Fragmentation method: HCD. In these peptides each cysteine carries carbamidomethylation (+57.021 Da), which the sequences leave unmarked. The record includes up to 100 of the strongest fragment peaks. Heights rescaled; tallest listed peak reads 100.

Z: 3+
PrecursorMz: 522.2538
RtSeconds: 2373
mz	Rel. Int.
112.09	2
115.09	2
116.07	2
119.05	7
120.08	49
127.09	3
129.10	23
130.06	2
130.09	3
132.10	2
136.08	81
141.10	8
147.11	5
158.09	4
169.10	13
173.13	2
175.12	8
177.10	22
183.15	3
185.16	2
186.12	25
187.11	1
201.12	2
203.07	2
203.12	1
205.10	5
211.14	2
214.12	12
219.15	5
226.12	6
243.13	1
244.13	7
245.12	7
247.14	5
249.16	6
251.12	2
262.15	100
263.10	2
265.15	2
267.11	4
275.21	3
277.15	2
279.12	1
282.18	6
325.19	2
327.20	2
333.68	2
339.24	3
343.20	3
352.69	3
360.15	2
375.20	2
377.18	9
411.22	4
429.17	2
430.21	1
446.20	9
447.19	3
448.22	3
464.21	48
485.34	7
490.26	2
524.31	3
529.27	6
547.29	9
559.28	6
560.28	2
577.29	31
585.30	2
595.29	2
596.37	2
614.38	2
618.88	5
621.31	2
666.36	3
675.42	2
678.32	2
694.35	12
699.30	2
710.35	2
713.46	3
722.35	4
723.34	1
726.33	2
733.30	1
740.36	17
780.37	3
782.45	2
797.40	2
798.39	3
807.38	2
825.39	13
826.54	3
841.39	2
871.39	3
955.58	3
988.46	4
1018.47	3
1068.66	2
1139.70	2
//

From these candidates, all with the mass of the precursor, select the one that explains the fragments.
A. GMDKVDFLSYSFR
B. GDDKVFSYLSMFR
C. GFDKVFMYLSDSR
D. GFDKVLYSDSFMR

C

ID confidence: 0.99
Fragment ions: R-NH3 immonium 112.09; F immonium 120.08; Y immonium 136.08; y1-NH3 158.09; int(LS-CO) 173.13; y1 175.12; a2 177.10; int(LS) 201.12; int(SD) 203.07; b2 205.10; int(VF-CO) 219.15; int(DK) 244.13; y2-NH3 245.12; int(VF) 247.14; int(YL-CO) 249.16; int(FM-CO) 251.12; y2 262.15; int(FD) 263.10; int(YL) 277.15; int(FM) 279.12; int(DKV) 343.20; y3-NH3 360.15; y3 377.18; b4-H2O 430.21; y4-H2O 446.20; y4-NH3 447.19; b4 448.22; y4 464.21; int(FDKV) 490.26; b5-H2O 529.27; b5 547.29; y5-H2O 559.28; y5 577.29; a6 666.36; b6 694.35; y6-H2O 722.35; y6 740.36; a7 797.40; b7-H2O 807.38; b7 825.39; y7 871.39; b8 988.46; y8 1018.47